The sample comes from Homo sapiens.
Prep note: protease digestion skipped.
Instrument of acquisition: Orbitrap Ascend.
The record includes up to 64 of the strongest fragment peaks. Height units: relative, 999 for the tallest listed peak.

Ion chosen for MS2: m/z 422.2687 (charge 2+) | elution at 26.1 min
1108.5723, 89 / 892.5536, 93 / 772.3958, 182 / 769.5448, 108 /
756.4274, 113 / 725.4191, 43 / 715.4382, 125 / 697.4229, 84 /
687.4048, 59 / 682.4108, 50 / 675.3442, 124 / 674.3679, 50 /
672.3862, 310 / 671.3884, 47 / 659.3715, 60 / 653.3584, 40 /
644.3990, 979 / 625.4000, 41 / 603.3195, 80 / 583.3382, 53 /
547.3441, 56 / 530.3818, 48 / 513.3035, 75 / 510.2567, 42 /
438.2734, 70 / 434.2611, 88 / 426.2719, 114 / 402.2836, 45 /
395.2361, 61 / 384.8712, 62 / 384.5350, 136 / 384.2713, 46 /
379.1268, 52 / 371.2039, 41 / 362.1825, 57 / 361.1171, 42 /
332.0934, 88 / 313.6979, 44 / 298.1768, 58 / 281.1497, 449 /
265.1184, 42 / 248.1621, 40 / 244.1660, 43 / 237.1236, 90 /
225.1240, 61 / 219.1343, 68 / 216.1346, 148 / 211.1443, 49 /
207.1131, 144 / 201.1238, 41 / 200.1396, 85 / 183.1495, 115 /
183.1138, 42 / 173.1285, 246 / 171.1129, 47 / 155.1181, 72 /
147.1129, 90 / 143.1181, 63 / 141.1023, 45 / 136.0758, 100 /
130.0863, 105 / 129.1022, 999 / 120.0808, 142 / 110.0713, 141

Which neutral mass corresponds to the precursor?
First m/z − 1.00728, then × 2: 842.523 Da.

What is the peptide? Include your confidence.
KAPLSKSL, 90%; else KAPVKTLS, 5%
The fragments do not clearly separate these candidates.

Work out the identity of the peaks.
b2-NH3+ at 183.1138, b2+ at 200.1396, y2-H2O+ at 201.1238, y2+ at 219.1343, int. PLS at 298.1768, y6-H2O++ at 313.6979, int. PLSK at 426.2719, y4+ at 434.2611, int. PLSKS at 513.3035, y5+ at 547.3441, b6+ at 625.4000, y6+ at 644.3990, y7-H2O+ at 697.4229, y7+ at 715.4382